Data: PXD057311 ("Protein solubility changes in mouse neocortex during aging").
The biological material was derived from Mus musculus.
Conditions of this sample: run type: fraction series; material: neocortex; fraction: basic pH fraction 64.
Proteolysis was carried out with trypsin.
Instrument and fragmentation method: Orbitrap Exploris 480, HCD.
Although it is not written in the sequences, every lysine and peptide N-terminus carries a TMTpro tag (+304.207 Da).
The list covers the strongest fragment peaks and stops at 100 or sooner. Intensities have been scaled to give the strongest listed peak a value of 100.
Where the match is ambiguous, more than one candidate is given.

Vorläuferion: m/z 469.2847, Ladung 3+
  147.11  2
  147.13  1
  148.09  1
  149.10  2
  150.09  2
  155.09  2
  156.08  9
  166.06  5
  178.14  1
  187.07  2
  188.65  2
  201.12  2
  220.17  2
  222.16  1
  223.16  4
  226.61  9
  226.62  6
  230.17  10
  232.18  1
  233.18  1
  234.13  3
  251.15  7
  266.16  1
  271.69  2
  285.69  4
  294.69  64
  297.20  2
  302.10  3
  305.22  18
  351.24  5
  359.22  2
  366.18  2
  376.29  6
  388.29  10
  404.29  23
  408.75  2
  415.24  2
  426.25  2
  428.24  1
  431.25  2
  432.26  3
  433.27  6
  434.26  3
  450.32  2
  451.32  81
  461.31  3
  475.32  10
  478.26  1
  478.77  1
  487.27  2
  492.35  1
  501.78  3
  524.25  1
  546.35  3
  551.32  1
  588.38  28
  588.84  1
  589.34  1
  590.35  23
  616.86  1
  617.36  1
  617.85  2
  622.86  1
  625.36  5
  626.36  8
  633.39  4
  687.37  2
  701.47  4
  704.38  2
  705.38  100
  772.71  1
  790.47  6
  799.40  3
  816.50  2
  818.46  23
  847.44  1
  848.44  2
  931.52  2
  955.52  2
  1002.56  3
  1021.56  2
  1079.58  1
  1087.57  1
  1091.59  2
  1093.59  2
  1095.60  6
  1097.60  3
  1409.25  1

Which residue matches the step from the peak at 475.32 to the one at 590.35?
Gap: 115.03 | Match: aspartate (D) | Residue mass: 115.03

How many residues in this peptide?
The peptide is 7 residues long.

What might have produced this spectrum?
VADDLHK [near certain]

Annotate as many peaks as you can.
187.07 (internal-AD), 223.16 (internal-LH-CO), 251.15 (internal-LH), 294.69 (y2²⁺), 302.10 (internal-ADD), 305.22 (cleaved tag), 351.24 (y3²⁺), 366.18 (internal-DLH), 376.29 (a1), 404.29 (b1), 408.75 (y4²⁺), 451.32 (y1), 475.32 (b2), 478.26 (b6²⁺), 478.77 (b6²⁺ M+1), 501.78 (y6²⁺), 588.38 (y2), 590.35 (b3), 687.37 (b4-H2O), 701.47 (y3), 705.38 (b4), 790.47 (a5), 816.50 (y4), 818.46 (b5), 931.52 (y5), 955.52 (b6), 1002.56 (y6)

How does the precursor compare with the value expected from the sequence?
Against the calculated m/z of 469.2813, the error is +7.1 ppm.